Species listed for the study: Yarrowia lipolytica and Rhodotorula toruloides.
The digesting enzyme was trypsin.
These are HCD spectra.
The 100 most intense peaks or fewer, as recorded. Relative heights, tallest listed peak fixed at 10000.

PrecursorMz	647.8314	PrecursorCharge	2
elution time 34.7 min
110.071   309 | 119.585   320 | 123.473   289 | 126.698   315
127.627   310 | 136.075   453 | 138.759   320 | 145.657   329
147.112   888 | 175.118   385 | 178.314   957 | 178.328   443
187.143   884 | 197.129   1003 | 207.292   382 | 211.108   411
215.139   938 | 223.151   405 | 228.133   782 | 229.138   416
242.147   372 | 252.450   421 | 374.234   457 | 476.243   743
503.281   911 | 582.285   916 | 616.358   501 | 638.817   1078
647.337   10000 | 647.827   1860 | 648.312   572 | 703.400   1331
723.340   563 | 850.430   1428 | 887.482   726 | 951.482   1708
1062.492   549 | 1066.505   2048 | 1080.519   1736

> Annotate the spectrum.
{"147.112": "y1", "374.234": "y3", "503.281": "y4", "616.358": "y5", "703.400": "y6", "850.430": "y7", "951.482": "y8", "476.243": "y8^2+", "1080.519": "y9", "215.139": "b2", "887.482": "y8-CH4SO", "1062.492": "y9-H2O", "582.285": "y10-H2O^2+", "197.129": "b2-H2O", "187.143": "a2", "638.817": "p-H2O^2+", "647.827": "p^2+", "228.133": "int QV"}

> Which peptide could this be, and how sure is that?
LTETM[Oxidation]SIEQVK [99%]

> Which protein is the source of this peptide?
Fatty acid synthase subunit alpha (FAS1, A0A2Z6EZ44, Rhodotorula toruloides), residues 760 to 770; number of other genes with the same peptide: 2.

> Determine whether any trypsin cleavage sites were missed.
Missed cleavages: none.